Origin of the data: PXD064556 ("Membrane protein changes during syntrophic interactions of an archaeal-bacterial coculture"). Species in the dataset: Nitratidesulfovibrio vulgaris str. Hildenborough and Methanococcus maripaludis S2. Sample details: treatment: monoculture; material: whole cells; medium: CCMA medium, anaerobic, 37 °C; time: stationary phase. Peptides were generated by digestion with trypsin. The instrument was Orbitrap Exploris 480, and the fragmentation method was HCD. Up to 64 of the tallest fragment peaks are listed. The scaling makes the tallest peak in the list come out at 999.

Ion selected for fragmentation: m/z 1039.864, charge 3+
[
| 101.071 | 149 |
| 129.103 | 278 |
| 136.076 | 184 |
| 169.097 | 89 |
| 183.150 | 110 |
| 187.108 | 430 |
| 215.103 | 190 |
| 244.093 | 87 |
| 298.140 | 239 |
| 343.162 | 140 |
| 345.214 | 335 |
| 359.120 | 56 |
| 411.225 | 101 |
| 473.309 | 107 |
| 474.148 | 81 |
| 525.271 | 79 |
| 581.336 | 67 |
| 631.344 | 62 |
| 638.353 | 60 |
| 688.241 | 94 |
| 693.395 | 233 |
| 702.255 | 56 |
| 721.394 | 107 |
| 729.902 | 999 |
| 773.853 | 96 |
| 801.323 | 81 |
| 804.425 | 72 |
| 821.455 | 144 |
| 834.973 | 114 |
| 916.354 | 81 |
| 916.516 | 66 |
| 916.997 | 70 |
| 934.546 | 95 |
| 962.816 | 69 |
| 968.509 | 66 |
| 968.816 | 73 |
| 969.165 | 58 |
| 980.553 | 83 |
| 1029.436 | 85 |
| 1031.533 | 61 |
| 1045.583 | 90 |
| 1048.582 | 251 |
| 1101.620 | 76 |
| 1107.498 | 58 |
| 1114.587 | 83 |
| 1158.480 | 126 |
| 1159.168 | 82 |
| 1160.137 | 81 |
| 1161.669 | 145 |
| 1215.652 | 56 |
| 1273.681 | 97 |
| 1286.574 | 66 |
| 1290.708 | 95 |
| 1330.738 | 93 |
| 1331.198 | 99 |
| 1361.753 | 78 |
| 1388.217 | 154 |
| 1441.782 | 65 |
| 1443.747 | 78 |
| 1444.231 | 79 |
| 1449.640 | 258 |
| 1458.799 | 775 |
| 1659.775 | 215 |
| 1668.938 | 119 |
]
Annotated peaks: y3+ +PTK at 345.214 | y4+ +K at 473.309 | y6+ +GY at 693.395 | y7+ +Q at 821.455 | y7++ at 411.225 | y8+ +L at 934.546 | y9+ +N at 1048.582 | y10+ +I at 1161.669 | y10++ at 581.336 | y11+ +E at 1290.708 | y12+ +A at 1361.753 | y13+ +P at 1458.799 | y13++ at 729.902 | y15+ +PI at 1668.938 | y15++ at 834.973 | y17++ +KY at 980.553 | y19++ +LE at 1101.620 | y24++ at 1388.217 | b2+ +DV at 215.103 | b3+ +Q at 343.162 | b6+ +DDD at 688.241 | b7+ +L at 801.323 | b8+ +D at 916.354 | b9+ +L at 1029.436 | b10+ +E at 1158.480 | b11+ +K at 1286.574 | b12+ +Y at 1449.640 | b13++ +P at 773.853 | b14+ +I at 1659.775 | y1-H2O+ at 129.103 | y7-NH3+ at 804.425 | y11-NH3+ at 1273.681 | y13-NH3+ at 1441.782 | y13-NH3++ at 721.394 | a2+ at 187.108 | internal-PA at 169.097 | internal-QD at 244.093 | internal-PAE at 298.140 | internal-QDD at 359.120 | internal-QDDD at 474.148 | internal-PAEIN at 525.271 | internal-PAEINL at 638.353 | immonium Q at 101.071 | immonium Y at 136.076
Top hit: DVQDDDLDLEKYPIPAEINLQGYKPTK
Chance of being right: 99%
Mods: none; Theoretical neutral mass: 3116.5554 Da; Backbone bonds with an ion: 20 of 26; Species: Methanococcus maripaludis; Neutral mass: 3116.570 Da